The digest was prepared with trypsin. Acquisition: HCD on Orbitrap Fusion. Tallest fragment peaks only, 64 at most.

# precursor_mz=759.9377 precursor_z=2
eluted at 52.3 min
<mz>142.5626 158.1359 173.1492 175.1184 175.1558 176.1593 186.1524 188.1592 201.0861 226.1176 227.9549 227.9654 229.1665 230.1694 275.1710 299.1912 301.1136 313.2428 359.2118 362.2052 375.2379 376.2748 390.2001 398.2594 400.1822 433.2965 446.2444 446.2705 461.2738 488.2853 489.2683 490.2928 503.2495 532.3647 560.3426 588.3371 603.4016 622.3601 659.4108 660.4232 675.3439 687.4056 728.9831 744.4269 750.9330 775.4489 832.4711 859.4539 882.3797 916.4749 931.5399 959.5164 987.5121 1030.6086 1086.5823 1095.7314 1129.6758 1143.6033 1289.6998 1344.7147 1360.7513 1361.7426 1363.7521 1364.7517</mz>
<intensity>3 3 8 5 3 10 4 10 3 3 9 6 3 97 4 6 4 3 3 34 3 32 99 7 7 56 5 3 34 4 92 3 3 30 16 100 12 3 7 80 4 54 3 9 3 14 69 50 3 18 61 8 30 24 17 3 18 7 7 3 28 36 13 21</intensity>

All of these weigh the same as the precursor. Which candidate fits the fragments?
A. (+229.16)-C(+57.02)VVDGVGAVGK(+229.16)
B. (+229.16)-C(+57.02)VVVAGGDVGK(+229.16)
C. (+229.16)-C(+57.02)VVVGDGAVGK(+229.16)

Chosen: C ((+229.16)-C(+57.02)VVVGDGAVGK(+229.16)).

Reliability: 99%
Fragment annotation:
376.2748 y(1)
433.2965 y(2)
532.3647 y(3)
603.4016 y(4)
660.4232 y(5)
775.4489 y(6)
832.4711 y(7)
931.5399 y(8)
1030.6086 y(9)
1129.6758 y(10)
390.2001 b(1)
489.2683 b(2)
588.3371 b(3)
687.4056 b(4)
744.4269 b(5)
859.4539 b(6)
916.4749 b(7)
987.5121 b(8)
1086.5823 b(9)
1143.6033 b(10)
362.2052 a(1)
461.2738 a(2)
560.3426 a(3)
659.4108 a(4)
959.5164 a(8)
750.9330 prec-H2O++
301.1136 internal-GDGA
230.1694 cleaved tag